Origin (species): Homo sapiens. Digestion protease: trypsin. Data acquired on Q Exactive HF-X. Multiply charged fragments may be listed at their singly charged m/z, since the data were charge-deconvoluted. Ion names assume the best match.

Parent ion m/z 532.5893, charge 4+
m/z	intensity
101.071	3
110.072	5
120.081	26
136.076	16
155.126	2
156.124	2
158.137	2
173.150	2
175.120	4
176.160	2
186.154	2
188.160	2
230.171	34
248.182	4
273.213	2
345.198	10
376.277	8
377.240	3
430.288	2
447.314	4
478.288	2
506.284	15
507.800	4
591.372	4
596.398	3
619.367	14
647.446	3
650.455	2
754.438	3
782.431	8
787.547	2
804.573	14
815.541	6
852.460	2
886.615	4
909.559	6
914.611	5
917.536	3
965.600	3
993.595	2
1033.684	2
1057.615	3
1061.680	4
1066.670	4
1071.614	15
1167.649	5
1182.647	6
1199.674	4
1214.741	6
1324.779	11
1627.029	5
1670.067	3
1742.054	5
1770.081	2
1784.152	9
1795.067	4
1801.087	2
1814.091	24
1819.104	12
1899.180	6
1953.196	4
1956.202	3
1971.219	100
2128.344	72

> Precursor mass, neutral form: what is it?
Applying (m/z − 1.00728) × 4 yields 2126.328 Da.

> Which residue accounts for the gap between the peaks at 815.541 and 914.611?
The gap equals 99.070 and corresponds to valine (V), which has a residue mass of 99.068.

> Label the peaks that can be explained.
120.081 imm F; 230.171 intact tag; 345.198 b1; 376.277 y1; 430.288 a2; 447.314 y2; 787.547 a3; 804.573 y3; 815.541 b3; 886.615 a4; 914.611 b4; 1033.684 a5; 1061.680 b5; 1066.670 y5; 1670.067 y8

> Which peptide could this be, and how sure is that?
{"(tmt)-DIK(tmt)VFFDK(tmt)AK(tmt)": "99%"}